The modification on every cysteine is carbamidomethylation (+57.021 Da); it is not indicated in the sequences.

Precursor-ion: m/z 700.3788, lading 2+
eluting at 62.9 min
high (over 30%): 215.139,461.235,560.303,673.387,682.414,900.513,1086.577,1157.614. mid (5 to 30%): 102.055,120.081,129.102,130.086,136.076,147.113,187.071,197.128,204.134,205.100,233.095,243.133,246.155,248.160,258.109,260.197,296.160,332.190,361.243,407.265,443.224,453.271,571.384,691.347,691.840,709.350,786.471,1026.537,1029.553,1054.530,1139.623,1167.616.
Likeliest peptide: EIAGENLIVEQGK (confidence 90%)
Modifications: none
Bonds covered: 11 of 12
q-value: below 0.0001
Neutral mass: 1398.743 Da
Stretches of unproven order: E1-I2
Annotation: {"147.11": "y1", "204.13": "y2", "332.19": "y3", "461.24": "y4", "560.30": "y5", "673.39": "y6", "786.47": "y7", "900.51": "y8", "1029.55": "y9", "1086.58": "y10", "1157.61": "y11", "243.13": "b2", "129.10": "y1-H2O", "130.09": "y1-NH3", "443.22": "y4-H2O", "296.16": "b3-H2O", "709.35": "b7-H2O", "102.06": "a1", "215.14": "a2", "187.07": "internal-GE", "258.11": "internal-EQ"}

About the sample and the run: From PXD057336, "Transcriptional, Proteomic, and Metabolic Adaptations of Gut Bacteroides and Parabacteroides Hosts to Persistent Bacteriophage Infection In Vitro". Peptides were generated by digestion with trypsin. MS2 spectra: HCD, acquired on Orbitrap Exploris 480.